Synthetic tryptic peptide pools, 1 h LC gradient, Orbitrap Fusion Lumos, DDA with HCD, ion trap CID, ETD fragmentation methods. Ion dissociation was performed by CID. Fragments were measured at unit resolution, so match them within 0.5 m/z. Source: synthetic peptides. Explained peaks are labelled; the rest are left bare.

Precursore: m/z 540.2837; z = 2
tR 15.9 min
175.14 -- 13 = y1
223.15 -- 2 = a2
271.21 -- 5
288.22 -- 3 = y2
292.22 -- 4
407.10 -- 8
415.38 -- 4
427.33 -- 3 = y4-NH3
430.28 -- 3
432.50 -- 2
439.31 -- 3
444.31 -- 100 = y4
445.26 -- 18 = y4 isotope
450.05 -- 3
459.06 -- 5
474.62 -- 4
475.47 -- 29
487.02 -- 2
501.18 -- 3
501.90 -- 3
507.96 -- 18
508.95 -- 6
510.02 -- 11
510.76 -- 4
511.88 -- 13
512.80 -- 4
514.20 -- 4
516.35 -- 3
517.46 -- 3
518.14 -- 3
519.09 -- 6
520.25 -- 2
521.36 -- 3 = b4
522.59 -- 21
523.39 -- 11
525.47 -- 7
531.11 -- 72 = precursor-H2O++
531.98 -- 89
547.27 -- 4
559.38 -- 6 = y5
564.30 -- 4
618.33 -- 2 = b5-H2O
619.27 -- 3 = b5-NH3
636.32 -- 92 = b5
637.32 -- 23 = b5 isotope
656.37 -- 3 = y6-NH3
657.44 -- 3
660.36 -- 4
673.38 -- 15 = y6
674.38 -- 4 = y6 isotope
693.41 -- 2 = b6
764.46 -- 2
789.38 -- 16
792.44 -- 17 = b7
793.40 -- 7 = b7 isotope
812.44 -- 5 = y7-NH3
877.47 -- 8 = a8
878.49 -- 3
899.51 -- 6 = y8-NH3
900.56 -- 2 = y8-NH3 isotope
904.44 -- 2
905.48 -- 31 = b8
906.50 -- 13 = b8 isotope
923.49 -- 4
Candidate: YSRNDGVLR (prob. 99%)
Modified residues: none; Molecular formula: C45H74N16O15; Calculated monoisotopic mass: 1078.5520 Da; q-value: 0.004; Measured neutral mass: 1078.553 Da; Order taken from the database: Y1-R3